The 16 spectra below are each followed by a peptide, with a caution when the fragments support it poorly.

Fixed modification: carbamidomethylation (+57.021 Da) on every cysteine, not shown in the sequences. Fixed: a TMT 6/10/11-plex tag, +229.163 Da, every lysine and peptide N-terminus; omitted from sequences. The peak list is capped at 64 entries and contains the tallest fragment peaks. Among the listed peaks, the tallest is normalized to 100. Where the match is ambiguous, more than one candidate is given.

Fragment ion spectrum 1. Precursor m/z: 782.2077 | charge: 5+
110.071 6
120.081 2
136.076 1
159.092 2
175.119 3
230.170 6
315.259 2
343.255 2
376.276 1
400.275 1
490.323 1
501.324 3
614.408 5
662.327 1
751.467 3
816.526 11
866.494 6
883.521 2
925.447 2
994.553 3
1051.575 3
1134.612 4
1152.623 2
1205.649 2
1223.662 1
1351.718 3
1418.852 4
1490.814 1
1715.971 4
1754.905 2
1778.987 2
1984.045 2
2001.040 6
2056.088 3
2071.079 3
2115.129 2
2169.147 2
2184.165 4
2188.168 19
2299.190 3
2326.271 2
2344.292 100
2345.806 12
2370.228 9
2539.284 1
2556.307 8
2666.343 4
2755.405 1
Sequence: AVTLHDQGTAQWADLSSQFYLREEDIGKNR
Conf.: 99%
Formula: C166[13C]8H270N46[15N]2O54; Matched intensity: 37%; Protein: Ubiquitin-like modifier-activating enzyme 1 (UBA1, P22314); Stretches of unproven order: A1-V2, S17-D25, I26-N29
Ions assigned: 175.12 y1; 816.53 y5; 1984.05 y14; 2071.08 y15; 2184.17 y16; 2299.19 y17; 2370.23 y18; 2556.31 y19; 2755.41 y21; 400.28 b2; 501.32 b3; 614.41 b4; 751.47 b5; 866.49 b6; 994.55 b7; 1051.58 b8; 1152.62 b9; 1223.66 b10; 1351.72 b11; 2539.28 y19-17; 2666.34 y20-18; 1134.61 b9-18; 1205.65 b10-18; 110.07 Imm-H; 120.08 Imm-F; 136.08 Imm-Y; 159.09 Imm-W; 230.17 whole tag

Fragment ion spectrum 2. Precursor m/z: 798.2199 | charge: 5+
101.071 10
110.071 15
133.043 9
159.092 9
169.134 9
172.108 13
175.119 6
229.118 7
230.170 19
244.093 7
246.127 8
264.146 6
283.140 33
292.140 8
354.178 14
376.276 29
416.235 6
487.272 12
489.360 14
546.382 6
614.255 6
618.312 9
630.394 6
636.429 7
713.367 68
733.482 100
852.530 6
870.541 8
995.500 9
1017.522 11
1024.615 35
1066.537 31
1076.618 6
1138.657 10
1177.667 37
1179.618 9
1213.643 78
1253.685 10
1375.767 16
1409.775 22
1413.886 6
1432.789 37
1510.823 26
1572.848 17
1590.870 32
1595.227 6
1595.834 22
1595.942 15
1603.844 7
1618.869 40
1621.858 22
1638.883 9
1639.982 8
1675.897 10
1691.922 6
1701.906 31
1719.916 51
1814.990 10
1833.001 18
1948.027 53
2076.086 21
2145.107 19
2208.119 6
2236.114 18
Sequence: LCDKTTPTGWTLDQCIQTGVDNPGHPFIK
Conf.: 99%
Formula: C168[13C]12H283N42[15N]3O52S2; Matched intensity: 63%; Protein: Creatine kinase U-type, mitochondrial (CKMT1A, P12532); Stretches of unproven order: L1-D3, K4-T5, P7-T8, G19-V20, P23-G24
Ions assigned: 376.28 y1; 489.36 y2; 636.43 y3; 733.48 y4; 870.54 y5; 1024.62 y7; 1138.66 y8; 1253.69 y9; 1409.78 y11; 1510.82 y12; 1638.88 y13; 618.31 b3; 1076.62 b5; 1177.67 b6; 1375.77 b8; 1432.79 b9; 1618.87 b10; 1719.92 b11; 1833.00 b12; 1948.03 b13; 2076.09 b14; 2236.11 b15; 1621.86 y13-17; 1701.91 b11-18; 1814.99 b12-18; 1590.87 a10; 1691.92 a11; 2208.12 a15; 229.12 LD internal; 244.09 DQ internal; 292.14 PGH internal; 101.07 Imm-Q; 110.07 Imm-H; 133.04 Imm-C(cam); 159.09 Imm-W; 230.17 whole tag

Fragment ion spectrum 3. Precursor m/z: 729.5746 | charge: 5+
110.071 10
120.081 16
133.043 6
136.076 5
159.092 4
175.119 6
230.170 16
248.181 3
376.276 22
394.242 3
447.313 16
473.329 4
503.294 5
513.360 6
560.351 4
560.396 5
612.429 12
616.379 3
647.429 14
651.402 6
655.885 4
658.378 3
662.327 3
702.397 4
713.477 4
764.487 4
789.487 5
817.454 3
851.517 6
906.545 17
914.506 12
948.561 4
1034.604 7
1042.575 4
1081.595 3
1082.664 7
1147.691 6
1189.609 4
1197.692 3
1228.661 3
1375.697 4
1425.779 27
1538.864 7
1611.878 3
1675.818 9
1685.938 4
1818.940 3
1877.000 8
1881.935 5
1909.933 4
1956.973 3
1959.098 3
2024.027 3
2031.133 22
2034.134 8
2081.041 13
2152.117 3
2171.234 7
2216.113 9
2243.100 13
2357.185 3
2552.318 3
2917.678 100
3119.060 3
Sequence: SKDYEFM(ox)WNPHLGYILTCPSNLGTGLR
Conf.: 90%
Formula: C159[13C]8H253N39[15N]2O46S2; Matched intensity: 25%; Protein: Creatine kinase B-type (CKB, P12277); Stretches of unproven order: S1-D3, Y4-E5, W8-N9, P10-H11, L12-Y14, I15-C18, S20-N21, G23-L26
Ions assigned: 175.12 y1; 503.29 y5; 616.38 y6; 817.45 y8; 914.51 y9; 789.49 b3; 1081.60 b5; 1228.66 b6; 1375.70 b7; 1675.82 b9; 1909.93 b11; 2243.10 b14; 2552.32 b17-18; 1881.94 a11; 110.07 Imm-H; 120.08 Imm-F; 133.04 Imm-C(cam); 136.08 Imm-Y; 159.09 Imm-W; 230.17 whole tag

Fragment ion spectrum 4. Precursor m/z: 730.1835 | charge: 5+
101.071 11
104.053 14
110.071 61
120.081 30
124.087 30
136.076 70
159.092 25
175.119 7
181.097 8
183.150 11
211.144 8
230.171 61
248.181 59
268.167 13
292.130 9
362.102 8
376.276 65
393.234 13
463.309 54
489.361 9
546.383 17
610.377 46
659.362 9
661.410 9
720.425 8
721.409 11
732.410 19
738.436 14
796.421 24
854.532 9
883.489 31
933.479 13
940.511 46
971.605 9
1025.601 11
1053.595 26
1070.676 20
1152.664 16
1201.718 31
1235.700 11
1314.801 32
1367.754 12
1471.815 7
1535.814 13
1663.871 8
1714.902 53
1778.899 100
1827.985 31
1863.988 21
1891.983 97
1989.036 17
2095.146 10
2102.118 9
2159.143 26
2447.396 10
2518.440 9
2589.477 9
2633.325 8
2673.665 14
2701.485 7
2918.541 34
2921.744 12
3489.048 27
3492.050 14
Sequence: M(ox)HAAYIRPGGVHQDLPLGLMDDIYQFSK
Conf.: 75%
Other possibilities: MHAAYIRP(ox)GGVHQDLPLGLMDDIYQFSK (10%)
The site of the modification is ambiguous.
Protein: NADH dehydrogenase [ubiquinone] iron-sulfur protein 2, mitochondrial (NDUFS2, O75306)
Ions assigned (top candidate): 376.28 y1; 463.31 y2; 610.38 y3; 738.44 y4; 1535.81 b12; 1663.87 b13; 1778.90 b14; 1891.98 b15; 1989.04 b16; 2102.12 b17; 2159.14 b18; 2633.33 b22; 720.43 y4-18; 721.41 y4-17; 883.49 y5-18; 1471.82 b12-64; 1714.90 b14-64; 1827.99 b15-64; 2095.15 b18-64; 1863.99 a15; 183.15 LP-28 internal; 211.14 LP internal; 268.17 PLG internal; 292.13 YQ internal; 362.10 MDD internal; 101.07 Imm-Q; 104.05 Imm-M; 110.07 Imm-H; 120.08 Imm-F; 136.08 Imm-Y; 230.17 whole tag

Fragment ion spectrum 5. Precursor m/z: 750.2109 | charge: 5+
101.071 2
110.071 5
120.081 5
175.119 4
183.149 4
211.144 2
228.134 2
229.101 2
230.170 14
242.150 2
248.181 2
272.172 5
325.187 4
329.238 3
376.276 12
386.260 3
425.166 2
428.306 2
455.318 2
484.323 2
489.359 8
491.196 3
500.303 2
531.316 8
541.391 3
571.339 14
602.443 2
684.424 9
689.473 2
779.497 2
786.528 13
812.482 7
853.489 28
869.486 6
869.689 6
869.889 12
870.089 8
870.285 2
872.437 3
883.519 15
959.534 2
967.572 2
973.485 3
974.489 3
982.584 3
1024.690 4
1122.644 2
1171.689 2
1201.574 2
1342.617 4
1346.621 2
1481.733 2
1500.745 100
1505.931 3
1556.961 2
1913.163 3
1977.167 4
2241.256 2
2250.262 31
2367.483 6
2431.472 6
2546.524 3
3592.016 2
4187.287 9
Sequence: AQAALQAVSAVQSGSLALSGGPSNEGTVLPGQSPVLR
Conf.: 90%
Formula: C158[13C]4H273N46[15N]O54; Matched intensity: 24%; Protein: Polypyrimidine tract-binding protein 3 (PTBP3, O95758); Stretches of unproven order: A1-A3, S9-L29, P30-S33, P34-L36
Ions assigned: 175.12 y1; 484.32 y4; 853.49 y8; 500.30 b3; 571.34 b4; 684.42 b5; 812.48 b6; 883.52 b7; 982.58 b8; 1122.64 b10-18; 101.07 Imm-Q; 230.17 whole tag

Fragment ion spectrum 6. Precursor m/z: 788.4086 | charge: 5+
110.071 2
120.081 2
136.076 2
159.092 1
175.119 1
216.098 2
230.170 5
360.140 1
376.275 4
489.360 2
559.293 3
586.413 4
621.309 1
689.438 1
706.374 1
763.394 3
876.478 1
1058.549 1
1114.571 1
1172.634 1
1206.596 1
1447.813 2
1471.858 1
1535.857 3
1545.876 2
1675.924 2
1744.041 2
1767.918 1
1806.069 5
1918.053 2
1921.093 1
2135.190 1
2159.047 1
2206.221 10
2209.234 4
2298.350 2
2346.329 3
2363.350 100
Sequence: GQYQGLSQDPNSLSNLDQDLPNNM(ox)IHQVPIK
Conf.: 90%
Formula: C164[13C]8H275N45[15N]2O56S; Matched intensity: 16%; Protein: UDP-glucose:glycoprotein glucosyltransferase 1 (UGGT1, Q9NYU2); Stretches of unproven order: G1-Q4, S7-D9, P10-L20, P21-V28
Ions assigned: 376.28 y1; 489.36 y2; 586.41 y3; 1535.86 y11; 706.37 b4; 763.39 b5; 876.48 b6; 1206.60 b9; 1471.86 y11-64; 110.07 Imm-H; 136.08 Imm-Y; 230.17 whole tag

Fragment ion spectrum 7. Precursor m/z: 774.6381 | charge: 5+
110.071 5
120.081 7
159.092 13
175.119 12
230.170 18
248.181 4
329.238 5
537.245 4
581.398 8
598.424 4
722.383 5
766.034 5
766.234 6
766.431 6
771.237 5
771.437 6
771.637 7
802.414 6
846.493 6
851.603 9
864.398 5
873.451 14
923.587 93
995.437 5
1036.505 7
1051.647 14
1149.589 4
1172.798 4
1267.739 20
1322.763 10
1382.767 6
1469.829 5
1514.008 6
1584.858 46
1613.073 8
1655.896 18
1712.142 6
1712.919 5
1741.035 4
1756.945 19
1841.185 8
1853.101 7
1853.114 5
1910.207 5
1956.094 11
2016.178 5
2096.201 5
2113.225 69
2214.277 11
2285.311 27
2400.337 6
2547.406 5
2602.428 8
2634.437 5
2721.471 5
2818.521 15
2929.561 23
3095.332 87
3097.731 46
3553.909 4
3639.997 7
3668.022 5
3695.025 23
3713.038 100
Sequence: VIRPLDQPSSFDATPYIKDLFTCTIKR
Conf.: 99%
Formula: C168[13C]12H289N40[15N]3O48S; Matched intensity: 56%; Protein: Cullin-associated NEDD8-dissociated protein 1 (CAND1, Q86VP6); Stretches of unproven order: I2-R3, P4-D6, I17-K18, L20-K26
Ions assigned: 175.12 y1; 1267.74 y8; 1382.77 y9; 1853.11 y11; 2016.18 y12; 2113.23 y13; 2214.28 y14; 2285.31 y15; 2400.34 y16; 2547.41 y17; 2634.44 y18; 2721.47 y19; 2818.52 y20; 329.24 b1; 598.42 b3; 923.59 b6; 1051.65 b7; 1322.76 b10; 1469.83 b11; 1584.86 b12; 1655.90 b13; 1756.95 b14; 2602.43 b19; 3695.03 b26; 2096.20 y13-17; 2929.56 y21-17; 581.40 b3-17; 771.24 parent-17^5+; 846.49 PYIKD internal; 120.08 Imm-F; 230.17 whole tag; 771.44 parent-17^5+ M+1; 771.64 parent-17^5+ M+2

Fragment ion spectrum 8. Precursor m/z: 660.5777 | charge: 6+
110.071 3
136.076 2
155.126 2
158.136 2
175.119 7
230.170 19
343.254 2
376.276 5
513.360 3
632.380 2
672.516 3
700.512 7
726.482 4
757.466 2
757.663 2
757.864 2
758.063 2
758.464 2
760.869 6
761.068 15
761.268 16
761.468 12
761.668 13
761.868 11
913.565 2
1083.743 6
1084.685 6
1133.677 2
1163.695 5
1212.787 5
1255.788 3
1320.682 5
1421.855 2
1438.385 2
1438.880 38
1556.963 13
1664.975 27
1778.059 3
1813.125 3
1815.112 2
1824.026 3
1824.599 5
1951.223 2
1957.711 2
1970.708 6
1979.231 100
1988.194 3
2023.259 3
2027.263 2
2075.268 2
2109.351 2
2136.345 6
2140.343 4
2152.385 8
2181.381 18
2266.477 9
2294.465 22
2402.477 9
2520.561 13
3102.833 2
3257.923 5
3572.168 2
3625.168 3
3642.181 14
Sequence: LKPATDKDGKPLLPEPEEKPKPR
Conf.: 99%
Formula: C164[13C]24H315N37[15N]6O47; Matched intensity: 42%; Protein: Calpastatin (CAST, P20810); Stretches of unproven order: P3-D6, K7-D8, G9-K10, P11-L12, P14-E15, P16-E17, P20-P22
Ions assigned: 175.12 y1; 726.48 y4; 1083.74 y5; 1212.79 y6; 1438.88 y8; 1664.98 y10; 1778.06 y11; 1988.19 y13; 2402.48 y15; 343.25 b1; 700.51 b2; 1084.69 b6; 1556.96 b8; 2181.38 b12; 2294.47 b13; 2520.56 b15; 1421.86 y8-17; 672.52 a2; 2266.48 a13; 230.17 whole tag

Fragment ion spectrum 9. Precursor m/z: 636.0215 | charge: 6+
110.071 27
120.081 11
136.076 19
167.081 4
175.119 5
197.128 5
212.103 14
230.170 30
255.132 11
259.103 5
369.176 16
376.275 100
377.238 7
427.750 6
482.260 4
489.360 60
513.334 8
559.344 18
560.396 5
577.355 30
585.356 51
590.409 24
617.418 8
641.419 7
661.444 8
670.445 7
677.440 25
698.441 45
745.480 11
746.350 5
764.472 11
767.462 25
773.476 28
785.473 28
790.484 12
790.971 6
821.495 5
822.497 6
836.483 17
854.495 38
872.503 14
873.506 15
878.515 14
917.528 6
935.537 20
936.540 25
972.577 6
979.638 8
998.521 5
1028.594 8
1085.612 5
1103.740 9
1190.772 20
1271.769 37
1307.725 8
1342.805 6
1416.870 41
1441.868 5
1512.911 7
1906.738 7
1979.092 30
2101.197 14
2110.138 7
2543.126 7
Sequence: FLSPVVPNYDNVHPNYHKEPFLQQLK
Conf.: 90%
Formula: C171[13C]12H275N40[15N]3O45; Matched intensity: 35%; Protein: Eukaryotic translation initiation factor 3 subunit L (EIF3L, Q9Y262); Stretches of unproven order: L2-S3, P4-V5, V6-L22
Ions assigned: 376.28 y1; 489.36 y2; 617.42 y3; 745.48 y4; 377.24 b1; 577.36 b3; 773.48 b5; 936.54 y11-17^2+; 559.34 b3-18; 998.52 PNYHKE internal; 110.07 Imm-H; 120.08 Imm-F; 136.08 Imm-Y; 230.17 whole tag

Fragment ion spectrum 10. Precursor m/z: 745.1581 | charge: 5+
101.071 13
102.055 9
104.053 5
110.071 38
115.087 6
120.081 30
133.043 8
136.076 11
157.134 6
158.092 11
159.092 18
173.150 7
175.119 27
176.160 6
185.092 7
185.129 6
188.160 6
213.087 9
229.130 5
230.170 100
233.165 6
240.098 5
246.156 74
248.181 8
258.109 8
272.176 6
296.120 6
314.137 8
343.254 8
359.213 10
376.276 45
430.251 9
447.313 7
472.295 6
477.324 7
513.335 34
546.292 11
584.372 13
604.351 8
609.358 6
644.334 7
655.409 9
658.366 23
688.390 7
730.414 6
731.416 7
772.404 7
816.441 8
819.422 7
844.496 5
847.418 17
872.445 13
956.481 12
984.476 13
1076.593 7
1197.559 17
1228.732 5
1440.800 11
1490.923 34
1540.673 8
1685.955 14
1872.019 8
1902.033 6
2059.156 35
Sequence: LQSECHPDTCTQMTATEQWIFLCAAHK
Conf.: 90%
Formula: C154[13C]8H251N41[15N]2O49S4; Matched intensity: 44%; Protein: MOB-like protein phocein (MOB4, Q9Y3A3); Stretches of unproven order: Q2-C5, P7-C23
Ions assigned: 376.28 y1; 513.34 y2; 584.37 y3; 655.41 y4; 343.25 b1; 847.42 b5; 984.48 b6; 1540.67 b11-18; 819.42 a5; 956.48 a6; 314.14 PDT internal; 101.07 Imm-Q; 102.06 Imm-E; 104.05 Imm-M; 110.07 Imm-H; 120.08 Imm-F; 133.04 Imm-C(cam); 159.09 Imm-W; 230.17 whole tag

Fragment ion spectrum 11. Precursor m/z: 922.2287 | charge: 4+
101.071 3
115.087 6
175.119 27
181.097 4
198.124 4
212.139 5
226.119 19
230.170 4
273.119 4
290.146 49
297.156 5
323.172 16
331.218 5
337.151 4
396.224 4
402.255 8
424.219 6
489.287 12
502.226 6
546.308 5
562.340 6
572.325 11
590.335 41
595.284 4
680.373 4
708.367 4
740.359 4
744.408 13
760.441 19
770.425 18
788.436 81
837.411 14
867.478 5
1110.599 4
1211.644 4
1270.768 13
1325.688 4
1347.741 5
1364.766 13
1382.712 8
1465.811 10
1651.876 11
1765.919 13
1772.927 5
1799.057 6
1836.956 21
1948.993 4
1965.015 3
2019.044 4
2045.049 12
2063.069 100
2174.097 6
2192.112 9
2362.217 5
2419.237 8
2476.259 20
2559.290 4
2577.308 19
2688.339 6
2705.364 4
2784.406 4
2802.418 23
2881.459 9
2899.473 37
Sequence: TASTPTPPQTGGGLEPQANGETPQVAVIVRPDDR
Conf.: 99%
Formula: C154[13C]4H258N45[15N]O55; Matched intensity: 60%; Protein: Eukaryotic translation initiation factor 4 gamma 1 (EIF4G1, Q04637); Stretches of unproven order: P5-T6, P7-Q9, L14-P16, G20-E21, P23-R30, P31-D32
Ions assigned: 175.12 y1; 290.15 y2; 502.23 y4; 1364.77 y12; 1465.81 y13; 1651.88 y15; 1765.92 y16; 1836.96 y17; 1965.02 y18; 331.22 b1; 402.26 b2; 489.29 b3; 590.34 b4; 788.44 b6; 1110.60 b9; 1211.64 b10; 1325.69 b12; 1382.71 b13; 273.12 y2-17; 1347.74 y12-17; 2045.05 y19-17; 2174.10 y20-17; 2559.29 y25-17; 2784.41 y27-17; 2881.46 y28-17; 572.33 b4-18; 770.43 b6-18; 867.48 b7-18; 562.34 a4; 760.44 a6; 198.12 PQ-28 internal; 226.12 PQ internal; 297.16 PQA internal; 323.17 PPQ internal; 396.22 PQVA internal; 424.22 TPPQ internal; 101.07 Imm-Q; 230.17 whole tag

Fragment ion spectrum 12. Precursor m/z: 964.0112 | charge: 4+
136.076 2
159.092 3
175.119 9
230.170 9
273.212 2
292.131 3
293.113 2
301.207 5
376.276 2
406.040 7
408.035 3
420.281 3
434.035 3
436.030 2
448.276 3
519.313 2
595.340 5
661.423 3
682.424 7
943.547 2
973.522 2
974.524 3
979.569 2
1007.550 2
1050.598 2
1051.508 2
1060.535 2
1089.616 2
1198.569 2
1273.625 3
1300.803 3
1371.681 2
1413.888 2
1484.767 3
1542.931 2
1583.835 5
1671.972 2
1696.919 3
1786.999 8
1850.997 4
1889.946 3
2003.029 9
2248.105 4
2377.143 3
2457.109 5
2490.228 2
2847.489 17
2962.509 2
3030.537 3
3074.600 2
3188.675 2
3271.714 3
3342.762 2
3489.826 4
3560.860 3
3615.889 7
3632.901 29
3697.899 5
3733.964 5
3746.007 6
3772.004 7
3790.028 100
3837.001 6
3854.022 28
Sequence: AFAM(ox)IIDKLEEDINSSMTNSTAASRPPVTLR
Conf.: 90%
Formula: C160[13C]8H280N42[15N]2O54S2; Matched intensity: 22%; Protein: Poly(rC)-binding protein 1 (PCBP1, Q15365); Stretches of unproven order: M4-I5, I6-D7, K8-D12, N14-R25, P26-L30
Ions assigned: 175.12 y1; 682.42 y6; 1889.95 y18; 2003.03 y19; 3074.60 y26; 301.21 b1; 448.28 b2; 519.31 b3; 1007.55 b7; 1851.00 b12; 979.57 y9-17; 1050.60 y10-17; 1583.84 y15-18; 943.55 b7-64; 1300.80 b8-64; 1413.89 b9-64; 1542.93 b10-64; 1671.97 b11-64; 1787.00 b12-64; 273.21 a1; 420.28 a2; 230.17 whole tag

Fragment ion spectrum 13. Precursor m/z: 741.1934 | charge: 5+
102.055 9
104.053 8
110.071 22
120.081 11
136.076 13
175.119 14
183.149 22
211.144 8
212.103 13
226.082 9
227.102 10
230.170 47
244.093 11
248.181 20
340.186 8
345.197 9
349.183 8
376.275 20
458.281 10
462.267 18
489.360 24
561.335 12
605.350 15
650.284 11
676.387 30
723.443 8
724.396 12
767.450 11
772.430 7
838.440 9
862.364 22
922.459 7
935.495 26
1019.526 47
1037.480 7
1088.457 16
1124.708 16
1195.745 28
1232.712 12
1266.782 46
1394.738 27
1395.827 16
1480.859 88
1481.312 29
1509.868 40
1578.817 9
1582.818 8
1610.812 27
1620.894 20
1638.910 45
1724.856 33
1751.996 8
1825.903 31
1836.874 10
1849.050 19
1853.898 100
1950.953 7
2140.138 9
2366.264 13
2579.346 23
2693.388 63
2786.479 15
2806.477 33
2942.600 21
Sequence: DIFAMDDKSENEPIENEAAKYDLK
Conf.: 99%
Formula: C152[13C]16H265N33[15N]4O53S; Matched intensity: 57%; Protein: Succinate--CoA ligase [GDP-forming] subunit beta, mitochondrial (SUCLG2, Q96I99); Stretches of unproven order: M5-D6, S9-E10, Y21-D22
Ions assigned: 376.28 y1; 489.36 y2; 767.45 y4; 1124.71 y5; 1195.75 y6; 1266.78 y7; 1395.83 y8; 1509.87 y9; 1638.91 y10; 1752.00 y11; 1849.05 y12; 345.20 b1; 458.28 b2; 605.35 b3; 676.39 b4; 922.46 b6; 1037.48 b7; 1394.74 b8; 1610.81 b10; 1724.86 b11; 1853.90 b12; 1950.95 b13; 1620.89 y10-18; 1836.87 b12-17; 1582.82 a10; 1825.90 a12; 183.15 PI-28 internal; 211.14 PI internal; 226.08 EN-18 internal; 227.10 EP internal; 244.09 EN internal; 340.19 EPI internal; 102.06 Imm-E; 104.05 Imm-M; 120.08 Imm-F; 136.08 Imm-Y; 230.17 whole tag

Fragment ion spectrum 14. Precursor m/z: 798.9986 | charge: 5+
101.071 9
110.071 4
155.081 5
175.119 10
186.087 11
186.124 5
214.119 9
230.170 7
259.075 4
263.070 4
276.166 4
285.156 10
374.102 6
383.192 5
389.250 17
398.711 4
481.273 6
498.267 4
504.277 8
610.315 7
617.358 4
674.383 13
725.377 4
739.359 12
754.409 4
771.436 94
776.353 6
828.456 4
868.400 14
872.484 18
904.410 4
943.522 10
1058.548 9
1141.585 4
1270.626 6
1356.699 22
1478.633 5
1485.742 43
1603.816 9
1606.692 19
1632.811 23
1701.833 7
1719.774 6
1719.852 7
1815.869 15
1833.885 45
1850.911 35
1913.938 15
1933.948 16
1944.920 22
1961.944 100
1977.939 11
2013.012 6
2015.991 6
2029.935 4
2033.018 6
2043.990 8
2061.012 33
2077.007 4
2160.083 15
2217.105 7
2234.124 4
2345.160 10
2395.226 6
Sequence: NHEEEMKEFSNQVVGQVNVEM(ox)DATPGIDLTR
Conf.: 99%
Formula: C163[13C]8H274N44[15N]2O59S2; Matched intensity: 83%; Protein: Keratin, type I cytoskeletal 13 (KRT13, P13646); Stretches of unproven order: N1-H2, M6-K7, V17-M21
Ions assigned: 175.12 y1; 276.17 y2; 389.25 y3; 504.28 y4; 617.36 y5; 674.38 y6; 771.44 y7; 872.48 y8; 943.52 y9; 1058.55 y10; 481.27 b2; 610.32 b3; 739.36 b4; 868.40 b5; 1356.70 b7; 1485.74 b8; 1632.81 b9; 1719.85 b10; 1833.89 b11; 1961.94 b12; 2061.01 b13; 2160.08 b14; 2217.11 b15; 2345.16 b16; 186.12 y3-18^2+; 754.41 y7-17; 1141.59 y11-64; 1913.94 y18-17; 2013.01 y19-17; 1701.83 b10-18; 1815.87 b11-18; 1944.92 b12-17; 2043.99 b13-17; 1270.63 b18-18^2+; 1933.95 a12; 2033.02 a13; 155.08 PG internal; 186.09 GQ internal; 214.12 VN internal; 263.07 M(ox)D internal; 285.16 VGQ internal; 383.19 PGID internal; 101.07 Imm-Q; 110.07 Imm-H; 230.17 whole tag

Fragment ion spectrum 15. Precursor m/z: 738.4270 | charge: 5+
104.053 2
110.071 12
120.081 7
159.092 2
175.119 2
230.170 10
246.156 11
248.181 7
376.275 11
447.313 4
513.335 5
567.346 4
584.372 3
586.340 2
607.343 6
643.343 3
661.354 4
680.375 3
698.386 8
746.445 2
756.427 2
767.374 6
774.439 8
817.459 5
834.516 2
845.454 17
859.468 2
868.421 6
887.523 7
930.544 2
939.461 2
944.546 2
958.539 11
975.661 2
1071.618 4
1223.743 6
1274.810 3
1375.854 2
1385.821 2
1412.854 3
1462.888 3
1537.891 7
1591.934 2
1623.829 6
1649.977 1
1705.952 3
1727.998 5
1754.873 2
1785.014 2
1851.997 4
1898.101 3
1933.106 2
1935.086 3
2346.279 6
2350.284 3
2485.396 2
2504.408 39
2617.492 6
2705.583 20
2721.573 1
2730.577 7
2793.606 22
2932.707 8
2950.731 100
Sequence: HLSMFILLPKDVEDESTGLEKIEK
Conf.: 99%
Formula: C156[13C]16H283N33[15N]4O48S; Matched intensity: 36%; Protein: Serpin B5 (SERPINB5, P36952); Stretches of unproven order: H1-S3, P9-D11, V12-D14, G18-E20, K21-E23
Ions assigned: 376.28 y1; 975.66 y4; 1274.81 y7; 1375.85 y8; 1462.89 y9; 1591.93 y10; 1935.09 y13; 2504.41 y16; 2617.49 y17; 2730.58 y18; 567.35 b3; 698.39 b4; 845.45 b5; 958.54 b6; 1071.62 b7; 680.38 b4-18; 817.46 a5; 930.54 a6; 104.05 Imm-M; 110.07 Imm-H; 120.08 Imm-F; 230.17 whole tag

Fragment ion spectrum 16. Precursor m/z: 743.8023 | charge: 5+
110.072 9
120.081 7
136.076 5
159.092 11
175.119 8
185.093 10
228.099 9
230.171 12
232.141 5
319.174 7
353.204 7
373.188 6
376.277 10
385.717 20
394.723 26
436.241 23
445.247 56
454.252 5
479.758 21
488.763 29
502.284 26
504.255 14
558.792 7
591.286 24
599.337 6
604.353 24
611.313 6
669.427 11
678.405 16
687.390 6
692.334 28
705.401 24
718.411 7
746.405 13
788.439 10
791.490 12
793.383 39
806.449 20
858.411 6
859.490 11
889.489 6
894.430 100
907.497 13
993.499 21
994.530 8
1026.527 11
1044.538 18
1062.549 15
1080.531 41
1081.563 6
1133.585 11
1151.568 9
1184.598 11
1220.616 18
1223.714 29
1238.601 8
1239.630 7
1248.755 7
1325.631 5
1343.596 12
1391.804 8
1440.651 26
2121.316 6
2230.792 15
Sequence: ASNPFLPGGGPATGPSVTNPFQPAPPATLTLNQLR
Conf.: 60%
Ions assigned: 175.12 y1; 1223.71 y11; 1391.80 y13; 502.28 b3; 599.34 b4; 746.41 b5; 859.49 b6; 718.41 a5; 120.08 Imm-F; 230.17 whole tag

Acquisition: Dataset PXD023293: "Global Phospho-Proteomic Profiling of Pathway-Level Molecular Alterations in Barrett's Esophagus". Source species: Homo sapiens. Protease: trypsin. Data acquired on Q Exactive HF-X. Charge deconvolution was applied to those fragments whose charge was readable.